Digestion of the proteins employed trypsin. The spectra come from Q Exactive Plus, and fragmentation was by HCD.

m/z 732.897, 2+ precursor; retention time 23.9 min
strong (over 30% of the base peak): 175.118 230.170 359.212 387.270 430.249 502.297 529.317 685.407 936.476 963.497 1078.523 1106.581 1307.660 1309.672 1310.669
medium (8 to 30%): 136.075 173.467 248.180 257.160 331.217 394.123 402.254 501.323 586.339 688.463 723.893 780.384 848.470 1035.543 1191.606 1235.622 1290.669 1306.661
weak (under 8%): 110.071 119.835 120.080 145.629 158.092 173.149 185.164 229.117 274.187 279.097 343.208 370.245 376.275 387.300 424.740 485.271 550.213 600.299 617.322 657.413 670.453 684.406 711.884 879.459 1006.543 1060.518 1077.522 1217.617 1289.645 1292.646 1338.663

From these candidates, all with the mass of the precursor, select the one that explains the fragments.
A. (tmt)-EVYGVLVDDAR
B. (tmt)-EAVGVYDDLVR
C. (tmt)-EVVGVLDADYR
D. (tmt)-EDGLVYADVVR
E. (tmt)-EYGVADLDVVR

Select B ((tmt)-EAVGVYDDLVR). Number of matched b and y ions: 4 for A, 20 for B, 4 for C, 6 for D and 6 for E.

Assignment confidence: secure
Annotated peaks: y1 +R (175.118) | y2 +V (274.187) | y3 +L (387.270) | y4 +D (502.297) | y5 +D (617.322) | y6 +Y (780.384) | y7 +V (879.459) | y8 +G (936.476) | y9 +V (1035.543) | y10 +A (1106.581) | b1 +(tmt)-E (359.212) | b2 +A (430.249) | b3 +V (529.317) | b4 +G (586.339) | b5 +V (685.407) | b6 +Y (848.470) | b7 +D (963.497) | b8 +D (1078.523) | b9 +L (1191.606) | b10 +V (1290.669) | y1-NH3 (158.092) | y2-NH3 (257.160) | y3-NH3 (370.245) | y4-NH3 (485.271) | y5-NH3 (600.299) | b8-H2O (1060.518) | a1 (331.217) | a2 (402.254) | a3 (501.323) | a5 (657.413) | p-H2O++ (723.893) | internal-DL (229.117) | internal-YD (279.097) | internal-YDD (394.123) | Imm-Y (136.075) | cleaved tag (230.170)